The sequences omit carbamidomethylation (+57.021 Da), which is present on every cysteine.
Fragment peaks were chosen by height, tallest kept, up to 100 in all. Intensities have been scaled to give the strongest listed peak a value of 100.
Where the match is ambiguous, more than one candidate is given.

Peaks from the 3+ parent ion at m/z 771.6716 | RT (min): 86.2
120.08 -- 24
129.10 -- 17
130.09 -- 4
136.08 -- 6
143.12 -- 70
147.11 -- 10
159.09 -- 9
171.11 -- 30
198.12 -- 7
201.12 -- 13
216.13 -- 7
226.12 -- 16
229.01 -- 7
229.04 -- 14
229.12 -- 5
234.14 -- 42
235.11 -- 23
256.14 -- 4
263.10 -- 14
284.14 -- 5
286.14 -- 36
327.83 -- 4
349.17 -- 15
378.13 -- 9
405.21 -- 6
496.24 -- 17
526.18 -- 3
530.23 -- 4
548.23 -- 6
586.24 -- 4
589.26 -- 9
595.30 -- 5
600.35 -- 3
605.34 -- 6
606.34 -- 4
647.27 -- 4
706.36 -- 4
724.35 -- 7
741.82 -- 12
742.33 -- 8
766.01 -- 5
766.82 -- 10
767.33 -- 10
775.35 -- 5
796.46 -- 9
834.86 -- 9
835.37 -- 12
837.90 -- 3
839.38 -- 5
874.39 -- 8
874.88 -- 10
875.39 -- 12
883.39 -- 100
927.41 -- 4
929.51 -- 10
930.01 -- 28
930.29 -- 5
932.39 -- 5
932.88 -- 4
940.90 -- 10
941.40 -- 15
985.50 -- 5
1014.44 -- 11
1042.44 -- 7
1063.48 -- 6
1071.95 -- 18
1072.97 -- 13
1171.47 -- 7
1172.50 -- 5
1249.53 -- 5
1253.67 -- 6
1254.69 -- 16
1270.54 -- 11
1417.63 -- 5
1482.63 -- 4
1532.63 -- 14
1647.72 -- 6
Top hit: GLDFDPWSNNRGDDEVFDSK, 99%
PTMs: none | Molecular formula: C100H141N27O37 | Calculated monoisotopic mass: 2311.9982 Da | Precursor error: -2.2 ppm | Explained intensity: 67% | Protein: Ankyrin-3 (ANK3, Q12955) | Measured neutral mass: 2311.993 Da | Stretches of unproven order: G1-L2, S8-D13
Interpreted peaks:
| m/z | ion |
|---|---|
| 147.11 | y_1 |
| 234.14 | y_2 |
| 349.17 | y_3 |
| 496.24 | y_4 |
| 595.30 | y_5 |
| 724.35 | y_6 |
| 839.38 | y_7 |
| 1482.63 | y_13 |
| 741.82 | y_13(2+) |
| 834.86 | y_14(2+) |
| 883.39 | y_15(2+) |
| 940.90 | y_16(2+) |
| 1014.44 | y_17(2+) |
| 1071.95 | y_18(2+) |
| 171.11 | b_2 |
| 286.14 | b_3 |
| 548.23 | b_5 |
| 129.10 | y_1-H2O |
| 130.09 | y_1-NH3 |
| 216.13 | y_2-H2O |
| 874.39 | y_15-H2O(2+) |
| 874.88 | y_15-NH3(2+) |
| 932.39 | y_16-NH3(2+) |
| 530.23 | b_5-H2O |
| 143.12 | a_2 |
| 201.12 | internal-LD-CO |
| 229.12 | internal-LD |
| 235.11 | internal-DF-CO |
| 256.14 | internal-PW-CO |
| 263.10 | internal-DF |
| 284.14 | internal-PW |
| 378.13 | internal-DFD |
| 120.08 | Imm-F |
| 159.09 | Imm-W |
| 835.37 | y_14(2+) 13C |
| 875.39 | y_15-NH3(2+) 13C |
| 941.40 | y_16(2+) 13C |

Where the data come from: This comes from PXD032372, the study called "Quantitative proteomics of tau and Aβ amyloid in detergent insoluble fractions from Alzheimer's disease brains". In terms of species, the sample is from Homo sapiens. Experimental condition: material: frontal cortex; clinical group: Alzheimer's disease. Digest: trypsin. Tandem mass spectra were obtained on Orbitrap Eclipse by means of HCD fragmentation.